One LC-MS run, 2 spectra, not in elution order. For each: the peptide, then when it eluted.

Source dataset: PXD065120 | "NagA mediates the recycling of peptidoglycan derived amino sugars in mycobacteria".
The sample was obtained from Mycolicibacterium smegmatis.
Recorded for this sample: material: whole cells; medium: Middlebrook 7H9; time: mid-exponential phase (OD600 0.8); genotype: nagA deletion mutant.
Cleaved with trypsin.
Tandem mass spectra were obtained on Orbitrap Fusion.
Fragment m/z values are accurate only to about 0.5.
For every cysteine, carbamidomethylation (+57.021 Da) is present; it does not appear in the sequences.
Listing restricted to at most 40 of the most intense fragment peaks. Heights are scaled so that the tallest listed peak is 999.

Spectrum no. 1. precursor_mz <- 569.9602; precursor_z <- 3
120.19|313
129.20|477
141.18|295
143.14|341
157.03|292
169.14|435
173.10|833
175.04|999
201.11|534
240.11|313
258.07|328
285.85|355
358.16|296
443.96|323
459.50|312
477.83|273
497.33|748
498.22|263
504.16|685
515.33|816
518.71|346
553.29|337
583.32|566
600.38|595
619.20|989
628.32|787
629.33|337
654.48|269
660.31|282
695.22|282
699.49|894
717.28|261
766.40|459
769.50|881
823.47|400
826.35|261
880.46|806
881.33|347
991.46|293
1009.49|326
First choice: RVASTLAEGGFDVTER (confident)
Fragment annotation: {"y1": 175.04, "y5": 619.20, "b7": 699.49, "b5": 515.33, "y8": 880.46, "b6": 628.32, "b5-18": 497.33, "y4": 504.16, "y6": 766.40, "y7": 823.47, "y8 13C": 881.33, "b6 13C": 629.33, "y9": 1009.49, "immonium F": 120.19, "y9-18": 991.46, "b5-18 13C": 498.22}
tR = 43.6 min

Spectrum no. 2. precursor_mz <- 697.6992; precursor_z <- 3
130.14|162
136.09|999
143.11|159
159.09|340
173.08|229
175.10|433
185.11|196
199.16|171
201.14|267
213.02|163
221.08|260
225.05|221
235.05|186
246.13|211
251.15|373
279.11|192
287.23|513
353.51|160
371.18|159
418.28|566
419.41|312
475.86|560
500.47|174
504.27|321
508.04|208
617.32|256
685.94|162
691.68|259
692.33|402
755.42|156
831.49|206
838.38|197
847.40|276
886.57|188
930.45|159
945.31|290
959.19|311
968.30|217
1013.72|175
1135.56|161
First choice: RITELAAALSDDFDRLER (confident)
Fragment annotation: {"b2^2": 136.09, "y6^2": 418.28, "y7^2": 475.86, "y4^2 or y2-17": 287.23, "y1": 175.10, "b17^2": 959.19, "p-18^3": 691.68, "y17^2": 968.30, "b15^2": 838.38, "b4": 500.47, "b3": 371.18, "b7": 755.42}
tR = 82.0 min